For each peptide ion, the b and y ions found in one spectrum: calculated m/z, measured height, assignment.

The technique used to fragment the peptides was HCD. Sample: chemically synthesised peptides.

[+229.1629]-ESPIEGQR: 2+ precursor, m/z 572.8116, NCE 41
175.119	999	y1
245.124	60	y4++
303.178	80	y2
359.213	480	b1
360.199	719	y3
446.245	639	b2
489.242	80	y4
543.298	160	b3
656.382	430	b4
699.378	350	y6
785.424	410	b5
786.410	500	y7
842.446	170	b6

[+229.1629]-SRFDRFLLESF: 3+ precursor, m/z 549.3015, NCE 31
166.086	771	y1
237.155	126	b2++
253.118	518	y2
310.690	13	b3++
368.203	518	b4++
382.161	25	y3
446.254	139	b5++
519.788	51	b6++
576.330	202	b7++
632.872	228	b8++
697.393	999	b9++
735.399	76	b4
740.909	341	b10++
911.499	228	y7
1026.526	25	y8
1173.594	51	y9

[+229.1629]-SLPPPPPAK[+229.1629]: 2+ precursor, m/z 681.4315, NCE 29
317.202	170	b1
321.213	30	y4++
369.739	200	y5++
376.276	50	y1
418.266	140	y6++
430.286	999	b2
466.792	769	y7++
523.334	20	y8++
527.339	130	b3
544.366	60	y3
624.392	20	b4
641.418	160	y4
738.471	460	y5
835.524	370	y6
932.577	779	y7
1045.661	40	y8

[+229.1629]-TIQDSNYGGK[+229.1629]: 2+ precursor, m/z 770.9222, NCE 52
331.218	999	b1
376.276	110	y1
433.297	110	y2
444.302	210	b2
490.319	130	y3
572.361	70	b3
653.382	50	y4
687.387	180	b4
767.425	10	y5
774.419	30	b5
854.457	20	y6
888.462	20	b6

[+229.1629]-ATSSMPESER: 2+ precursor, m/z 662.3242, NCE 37
175.119	949	y1
301.207	390	b1
391.194	539	y3
402.255	130	b2
489.287	100	b3
576.319	619	b4
617.289	190	y5
707.360	999	b5
748.329	150	y6
835.361	100	y7
922.393	190	y8
933.455	290	b7
1023.441	470	y9

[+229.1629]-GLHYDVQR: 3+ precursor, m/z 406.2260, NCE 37
175.119	450	y1
269.171	130	b3++
287.192	609	b1
303.178	80	y2
400.276	999	b2
402.246	390	y3
408.216	100	b5++
409.201	40	y6++
517.273	350	y4
537.335	190	b3
680.336	230	y5
815.425	20	b5